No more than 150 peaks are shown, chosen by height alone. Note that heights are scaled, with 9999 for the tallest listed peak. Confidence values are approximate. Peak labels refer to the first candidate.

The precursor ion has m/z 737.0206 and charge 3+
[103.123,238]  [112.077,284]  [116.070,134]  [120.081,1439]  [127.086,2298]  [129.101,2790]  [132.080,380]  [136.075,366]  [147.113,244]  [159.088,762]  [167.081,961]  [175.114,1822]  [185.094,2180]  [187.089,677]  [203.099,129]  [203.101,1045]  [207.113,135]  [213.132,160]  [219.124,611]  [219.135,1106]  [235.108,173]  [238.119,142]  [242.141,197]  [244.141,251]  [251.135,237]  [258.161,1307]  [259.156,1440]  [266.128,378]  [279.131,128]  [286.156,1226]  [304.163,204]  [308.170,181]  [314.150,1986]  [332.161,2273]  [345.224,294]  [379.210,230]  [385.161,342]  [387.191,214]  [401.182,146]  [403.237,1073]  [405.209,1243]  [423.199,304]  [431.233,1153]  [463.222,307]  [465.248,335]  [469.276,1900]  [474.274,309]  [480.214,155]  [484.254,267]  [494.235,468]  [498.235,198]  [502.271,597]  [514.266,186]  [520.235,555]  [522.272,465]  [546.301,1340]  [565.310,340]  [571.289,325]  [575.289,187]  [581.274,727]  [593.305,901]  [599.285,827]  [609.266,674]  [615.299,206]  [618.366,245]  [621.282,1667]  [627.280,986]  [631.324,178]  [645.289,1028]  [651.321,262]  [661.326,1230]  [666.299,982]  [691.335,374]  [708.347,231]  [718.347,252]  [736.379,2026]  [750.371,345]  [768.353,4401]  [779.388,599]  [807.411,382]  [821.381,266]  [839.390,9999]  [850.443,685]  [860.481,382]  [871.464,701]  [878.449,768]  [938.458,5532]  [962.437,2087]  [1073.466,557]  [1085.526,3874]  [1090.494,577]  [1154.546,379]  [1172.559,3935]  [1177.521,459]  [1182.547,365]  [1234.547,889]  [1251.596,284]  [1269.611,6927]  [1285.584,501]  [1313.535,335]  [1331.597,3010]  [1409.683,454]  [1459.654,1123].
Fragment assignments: y3 +GLR at 345.224, y5 +NS at 546.301, y6 +D at 661.326, y9 +N[Ammonia-loss]GF at 962.437, y10 +Q at 1090.494, y11 +S at 1177.521, y12 +G at 1234.547, y13 +P at 1331.597, y13²⁺ at 666.299, y15 +GA at 1459.654, b2 +VW at 286.156, b7 at 807.411, b8 +A at 878.449, y10-NH3 at 1073.466, y12-NH3²⁺ at 609.266, b12-H2O²⁺ at 615.299, a2 at 258.161, immonium F at 120.081
Proposed peptide: VWVDLHGAPGSQN[Ammonia-loss]GFDNSGLR
Reliability: 70%

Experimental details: The proteins had been digested by trypsin.